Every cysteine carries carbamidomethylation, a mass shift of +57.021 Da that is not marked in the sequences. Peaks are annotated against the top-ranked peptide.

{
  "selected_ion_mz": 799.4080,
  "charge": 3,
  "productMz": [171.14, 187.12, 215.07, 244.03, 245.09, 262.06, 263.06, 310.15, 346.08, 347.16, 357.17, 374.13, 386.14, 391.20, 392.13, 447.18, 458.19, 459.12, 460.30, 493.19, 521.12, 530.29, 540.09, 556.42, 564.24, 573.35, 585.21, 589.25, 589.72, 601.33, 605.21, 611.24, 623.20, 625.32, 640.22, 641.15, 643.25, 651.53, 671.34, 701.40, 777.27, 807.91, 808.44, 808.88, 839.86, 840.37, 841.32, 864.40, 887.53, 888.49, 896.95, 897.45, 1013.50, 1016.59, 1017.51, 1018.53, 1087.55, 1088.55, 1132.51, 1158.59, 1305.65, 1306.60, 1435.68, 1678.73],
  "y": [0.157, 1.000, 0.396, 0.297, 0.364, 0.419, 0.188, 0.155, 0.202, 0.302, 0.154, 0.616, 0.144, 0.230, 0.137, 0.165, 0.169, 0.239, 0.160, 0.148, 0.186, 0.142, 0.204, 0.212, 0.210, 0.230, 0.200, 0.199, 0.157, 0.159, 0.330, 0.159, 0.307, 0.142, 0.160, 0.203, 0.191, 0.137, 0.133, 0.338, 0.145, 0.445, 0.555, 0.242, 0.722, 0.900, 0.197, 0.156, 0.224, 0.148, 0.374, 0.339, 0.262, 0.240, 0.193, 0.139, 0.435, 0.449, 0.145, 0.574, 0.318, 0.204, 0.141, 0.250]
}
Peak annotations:
a2	187.12
b2	215.07
y3	347.16
b4-H2O	458.19
b4-NH3	459.12
y5	573.35
b5	605.21
y17+++	641.15
y6	701.40
y15++	840.37
y8	887.53
y8 M+1	888.49
y16++	896.95
y9 or b18-H2O++	1016.59
y10	1087.55
y20-NH3++ or y20-H2O++	1132.51
y11	1158.59
y12	1305.65
y12 M+1	1306.60
y15	1678.73
Putative peptide: DVFNELPM(+15.99)EFAAEADKLLSLK
Probability: 0.99
Mods: oxidation on M8; Formula: C108H170N24O35S; Calculated monoisotopic mass: 2395.1981 Da; Share of listed intensity explained: 40%; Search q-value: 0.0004; From protein: Iron-regulated ABC transporter membrane component SufB (Tery_4355, Q10WM7); Taxon: Trichodesmium erythraeum; Residues the ladder does not order: D1-V2, F3-N4, P7-E9, A12-E13, A14-D15, S19-K21

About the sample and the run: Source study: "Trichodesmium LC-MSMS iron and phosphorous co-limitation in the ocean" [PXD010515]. The sample material stems from Trichodesmium erythraeum IMS101. Conditions of this sample: strain: IMS101. Digestion of the proteins employed trypsin. Note that the instrument was Orbitrap Fusion. The fragment scans are low resolution (about ±0.5 m/z).